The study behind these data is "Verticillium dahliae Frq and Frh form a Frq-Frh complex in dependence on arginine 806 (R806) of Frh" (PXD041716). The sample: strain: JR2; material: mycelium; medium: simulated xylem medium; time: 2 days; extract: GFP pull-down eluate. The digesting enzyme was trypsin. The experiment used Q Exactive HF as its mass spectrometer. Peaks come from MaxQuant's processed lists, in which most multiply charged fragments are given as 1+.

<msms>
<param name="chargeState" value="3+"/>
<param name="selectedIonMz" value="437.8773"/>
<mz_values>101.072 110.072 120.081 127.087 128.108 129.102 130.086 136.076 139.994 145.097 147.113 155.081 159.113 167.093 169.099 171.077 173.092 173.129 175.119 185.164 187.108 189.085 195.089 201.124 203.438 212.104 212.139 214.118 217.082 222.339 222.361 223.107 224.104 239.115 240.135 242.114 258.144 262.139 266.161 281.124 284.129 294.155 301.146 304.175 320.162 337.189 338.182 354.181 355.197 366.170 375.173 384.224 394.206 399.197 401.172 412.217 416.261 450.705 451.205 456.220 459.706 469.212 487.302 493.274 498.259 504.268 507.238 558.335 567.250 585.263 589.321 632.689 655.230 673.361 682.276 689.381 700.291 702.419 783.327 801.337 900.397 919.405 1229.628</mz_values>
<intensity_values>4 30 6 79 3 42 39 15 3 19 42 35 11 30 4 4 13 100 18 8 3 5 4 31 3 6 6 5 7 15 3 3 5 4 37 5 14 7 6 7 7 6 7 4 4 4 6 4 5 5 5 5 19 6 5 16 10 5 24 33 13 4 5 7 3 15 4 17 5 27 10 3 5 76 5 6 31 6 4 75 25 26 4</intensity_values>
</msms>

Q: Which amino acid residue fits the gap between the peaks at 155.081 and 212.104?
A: The spacing comes out at 57.023. That corresponds to glycine (G), residue mass 57.021.

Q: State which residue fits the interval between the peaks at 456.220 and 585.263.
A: Observed 129.043, residue mass 129.043, matched to glutamate (E).

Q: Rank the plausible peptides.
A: GPGSLVTDEGHDK
Confidence in the match: firm, 99%

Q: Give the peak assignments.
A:
* 110.072 = imm. H
* 127.087 = a2
* 129.102 = y1-H2O
* 130.086 = y1-NH3
* 147.113 = y1
* 155.081 = b2
* 167.093 = int. GH-CO
* 173.129 = int. SL-CO
* 189.085 = int. TD-CO
* 195.089 = int. GH
* 201.124 = int. SL
* 212.104 = b3
* 217.082 = int. TD
* 224.104 = int. PGS-H2O
* 240.135 = int. GSL-H2O
* 242.114 = int. PGS
* 258.144 = int. GSL
* 262.139 = y2
* 281.124 = b4-H2O
* 284.129 = y5-H2O++
* 355.197 = int. PGSL
* 384.224 = a5
* 394.206 = b5-H2O
* 399.197 = y3
* 401.172 = y7++
* 412.217 = b5
* 450.705 = y8++
* 456.220 = y4
* 493.274 = b6-H2O
* 567.250 = y5-H2O
* 585.263 = y5
* 682.276 = y6-H2O
* 700.291 = y6
* 783.327 = y7-H2O
* 801.337 = y7
* 900.397 = y8

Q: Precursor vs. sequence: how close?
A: theoretical_mz=437.8774; error=-0.1 ppm.

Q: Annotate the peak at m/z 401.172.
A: The ion y7++ accounts for m/z 401.172: the last 7 residues (TDEGHDK), charge 2+.

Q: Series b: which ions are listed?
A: b2, b3 and b5.

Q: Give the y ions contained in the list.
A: y1, y2, y3, y4, y5, y6, y7 and y8.